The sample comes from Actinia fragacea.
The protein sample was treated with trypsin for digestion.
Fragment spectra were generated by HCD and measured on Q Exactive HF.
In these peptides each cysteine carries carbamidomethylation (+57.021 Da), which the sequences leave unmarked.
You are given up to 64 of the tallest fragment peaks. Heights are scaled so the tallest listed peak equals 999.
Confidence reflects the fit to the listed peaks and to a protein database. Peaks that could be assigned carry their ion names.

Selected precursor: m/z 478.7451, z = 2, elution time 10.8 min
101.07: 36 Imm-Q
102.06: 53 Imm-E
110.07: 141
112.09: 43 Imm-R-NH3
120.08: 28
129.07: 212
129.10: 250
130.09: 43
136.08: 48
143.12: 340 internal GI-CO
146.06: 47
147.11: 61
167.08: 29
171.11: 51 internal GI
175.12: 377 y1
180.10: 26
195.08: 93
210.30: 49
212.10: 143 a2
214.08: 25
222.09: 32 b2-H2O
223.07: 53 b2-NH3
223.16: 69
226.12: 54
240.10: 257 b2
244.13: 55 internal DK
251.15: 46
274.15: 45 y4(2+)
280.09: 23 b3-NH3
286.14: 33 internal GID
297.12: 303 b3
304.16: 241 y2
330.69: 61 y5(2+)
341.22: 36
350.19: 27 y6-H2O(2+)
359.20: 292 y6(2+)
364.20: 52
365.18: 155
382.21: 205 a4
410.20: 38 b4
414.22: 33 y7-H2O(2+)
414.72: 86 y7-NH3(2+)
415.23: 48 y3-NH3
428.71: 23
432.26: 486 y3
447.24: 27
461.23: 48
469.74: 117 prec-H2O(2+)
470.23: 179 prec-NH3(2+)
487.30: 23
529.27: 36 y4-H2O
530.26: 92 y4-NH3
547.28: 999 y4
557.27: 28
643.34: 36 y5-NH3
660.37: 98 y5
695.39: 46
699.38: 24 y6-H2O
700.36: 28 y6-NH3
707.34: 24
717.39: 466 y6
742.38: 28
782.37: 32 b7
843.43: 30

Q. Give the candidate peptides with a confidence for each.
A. [Gln->pyro-Glu]-QQGIDKER
Assignment confidence: firm

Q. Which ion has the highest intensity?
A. The peak at m/z 547.28 comes from y4, that is, the last 4 residues (DKER), charge 1+.

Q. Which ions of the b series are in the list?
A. b2, b3, b4 and b7.

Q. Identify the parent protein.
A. Transaldolase (LOC116300238, A0A6P8IA19, Actinia tenebrosa), residues 121 to 128.

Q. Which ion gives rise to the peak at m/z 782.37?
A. The ion b7 accounts for m/z 782.37: the first 7 residues (QQGIDKE), charge 1+.